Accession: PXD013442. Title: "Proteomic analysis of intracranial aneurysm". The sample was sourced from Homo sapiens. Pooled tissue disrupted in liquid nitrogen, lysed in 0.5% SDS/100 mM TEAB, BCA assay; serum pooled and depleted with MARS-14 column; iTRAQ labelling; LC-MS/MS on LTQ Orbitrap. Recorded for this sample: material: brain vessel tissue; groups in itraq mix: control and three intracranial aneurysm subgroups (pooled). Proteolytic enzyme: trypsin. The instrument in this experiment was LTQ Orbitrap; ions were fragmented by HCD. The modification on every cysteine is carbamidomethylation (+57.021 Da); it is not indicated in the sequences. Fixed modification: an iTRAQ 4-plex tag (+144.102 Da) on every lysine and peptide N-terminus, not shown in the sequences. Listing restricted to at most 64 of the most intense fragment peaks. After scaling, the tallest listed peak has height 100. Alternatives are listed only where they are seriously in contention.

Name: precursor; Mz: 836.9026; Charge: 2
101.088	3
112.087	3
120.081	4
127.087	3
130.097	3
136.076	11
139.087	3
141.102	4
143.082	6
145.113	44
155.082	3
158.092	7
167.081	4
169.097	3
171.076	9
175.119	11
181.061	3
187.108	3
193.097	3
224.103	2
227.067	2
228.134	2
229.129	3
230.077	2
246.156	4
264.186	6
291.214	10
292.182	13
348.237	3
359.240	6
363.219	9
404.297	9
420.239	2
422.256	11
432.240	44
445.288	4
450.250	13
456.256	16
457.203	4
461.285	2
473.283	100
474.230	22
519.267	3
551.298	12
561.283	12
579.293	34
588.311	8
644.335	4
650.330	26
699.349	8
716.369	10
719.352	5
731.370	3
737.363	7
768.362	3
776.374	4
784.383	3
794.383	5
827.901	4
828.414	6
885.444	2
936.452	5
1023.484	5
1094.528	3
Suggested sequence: FASEASGYQDNIAR
Posterior probability: 0.99
Modified residues: only the fixed ones; Calculated monoisotopic mass: 1671.7974 Da; Mass error: -4.1 ppm; Explained intensity: 70%; Cleavages seen: 13 of 13; Protein: Desmin (DES, P17661); Protein positions: 356-369; Taxon: Homo sapiens; Neutral mass: 1671.791 Da
Annotation:
Imm-R-NH3 112.087
Imm-F 120.081
Imm-Y 136.076
y1-NH3 158.092
y1 175.119
internal NI 228.134
y2-NH3 229.129
internal DN 230.077
y2 246.156
a1 264.186
b1 292.182
y3 359.240
b2 363.219
a3 422.256
b3-H2O 432.240
b3 450.250
y4-NH3 456.256
y4 473.283
a4 551.298
b4-H2O 561.283
b4 579.293
y5 588.311
b5 650.330
y6-NH3 699.349
y6 716.369
b6-H2O 719.352
b6 737.363
b7-H2O 776.374
b7 794.383
precursor-H2O²⁺ 827.901
y8 936.452
y9 1023.484
y10 1094.528